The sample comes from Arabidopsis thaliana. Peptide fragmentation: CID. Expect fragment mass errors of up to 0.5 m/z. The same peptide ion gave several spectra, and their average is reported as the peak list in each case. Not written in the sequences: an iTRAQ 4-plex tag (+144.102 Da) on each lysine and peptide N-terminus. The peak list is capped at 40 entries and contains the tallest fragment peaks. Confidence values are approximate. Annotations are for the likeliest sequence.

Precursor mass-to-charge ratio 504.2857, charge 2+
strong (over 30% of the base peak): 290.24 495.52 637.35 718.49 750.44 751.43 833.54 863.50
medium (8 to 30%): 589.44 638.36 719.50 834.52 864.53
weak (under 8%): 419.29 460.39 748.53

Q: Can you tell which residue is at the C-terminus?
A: Residue: arginine (R).

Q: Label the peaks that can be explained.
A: y6 = 750.44, b5 = 718.49, y2 = 290.24, y5 = 637.35, precursor-H2O^2 = 495.52, b6 = 833.54, y6 isotope = 751.43, b5 isotope = 719.50, b4 = 589.44, b6 isotope = 834.52, y5 isotope = 638.36, y3 = 419.29

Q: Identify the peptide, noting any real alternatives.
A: LLFAEDR (very high)

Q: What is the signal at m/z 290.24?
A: The ion y2 gives the peak at m/z 290.24; it corresponds to the last 2 residues (DR), charge 1+.

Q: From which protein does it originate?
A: Rhodanese-like domain-containing protein 4, chloroplastic (STR4, Q9M158), residues 317 to 323.